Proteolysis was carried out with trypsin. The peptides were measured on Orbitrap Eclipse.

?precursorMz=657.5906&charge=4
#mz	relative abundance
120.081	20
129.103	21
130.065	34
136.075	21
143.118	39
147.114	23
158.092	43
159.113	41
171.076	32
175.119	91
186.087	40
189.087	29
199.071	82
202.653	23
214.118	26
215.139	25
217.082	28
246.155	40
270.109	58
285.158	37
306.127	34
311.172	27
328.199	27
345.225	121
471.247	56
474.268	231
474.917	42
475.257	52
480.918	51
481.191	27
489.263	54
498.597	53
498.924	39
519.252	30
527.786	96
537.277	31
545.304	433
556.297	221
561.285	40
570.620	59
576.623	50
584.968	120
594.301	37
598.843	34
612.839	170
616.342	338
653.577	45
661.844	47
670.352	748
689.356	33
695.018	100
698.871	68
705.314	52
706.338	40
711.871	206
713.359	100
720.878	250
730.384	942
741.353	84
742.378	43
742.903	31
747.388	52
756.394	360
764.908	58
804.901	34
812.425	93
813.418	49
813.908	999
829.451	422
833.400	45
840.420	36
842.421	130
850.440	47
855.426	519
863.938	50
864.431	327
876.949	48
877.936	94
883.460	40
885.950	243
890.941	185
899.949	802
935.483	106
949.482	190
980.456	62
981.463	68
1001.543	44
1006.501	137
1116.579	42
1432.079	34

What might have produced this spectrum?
{"RRELEEQLGIDTADTAVNAAEVAR": 0.99}

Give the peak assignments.
y1-NH3 158.09; y1 175.12; NA internal 186.09; DT-CO internal 189.09; DT-H2O internal 199.07; VN internal 214.12; DT internal 217.08; y2 246.16; AVN internal 285.16; y3-NH3 328.20; y3 345.23; b7^2 471.25; y4 474.27; b12^3 480.92; b8^2 527.79; y5 545.30; b9^2 556.30; b15^3 576.62; y12^2 594.30; b10^2 612.84; y6 616.34; b11-NH3^2 661.84; b11^2 670.35; b19^3 695.02; b12-H2O^2 711.87; y7-NH3 713.36; b12^2 720.88; y7 730.38; b13-H2O^2 747.39; b13^2 756.39; b14-H2O^2 804.90; y8-NH3 812.43; b6 813.42; b14^2 813.91; y8 829.45; b15-H2O^2 855.43; b15^2 864.43; y9-NH3 883.46; b16-H2O^2 890.94; b16^2 899.95; b17^2 949.48; y10 1001.54; b18^2 1006.50